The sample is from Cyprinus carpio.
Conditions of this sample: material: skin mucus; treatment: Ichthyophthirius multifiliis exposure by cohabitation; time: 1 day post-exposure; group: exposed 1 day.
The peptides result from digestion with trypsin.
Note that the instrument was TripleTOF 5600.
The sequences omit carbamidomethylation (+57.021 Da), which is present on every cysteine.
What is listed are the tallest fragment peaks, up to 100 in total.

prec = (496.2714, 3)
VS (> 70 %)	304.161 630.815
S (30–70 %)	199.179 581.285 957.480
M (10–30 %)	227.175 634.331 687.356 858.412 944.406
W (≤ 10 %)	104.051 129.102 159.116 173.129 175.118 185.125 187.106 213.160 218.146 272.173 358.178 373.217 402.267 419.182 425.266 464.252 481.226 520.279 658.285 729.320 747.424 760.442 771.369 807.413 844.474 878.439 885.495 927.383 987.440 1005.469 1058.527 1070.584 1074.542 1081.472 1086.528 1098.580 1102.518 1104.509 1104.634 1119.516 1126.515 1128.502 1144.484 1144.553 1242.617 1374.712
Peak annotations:
175.118	y(1)
304.161	y(2)
419.182	y(3)
481.226	y(8)++
1074.542	y(9)
581.285	y(10)++
630.815	y(11)++
687.356	y(12)++
227.175	b(2)
729.320	y(6)-NH3
944.406	y(8)-NH3
1144.553	y(10)-NH3
1242.617	y(11)-H2O
199.179	a(2)
187.106	int VS
213.160	int LV
Proposed sequence: LLVSLSQGNRDER
Match confidence: 0.99
Intensity explained: 61%; Bond coverage: 8 of 12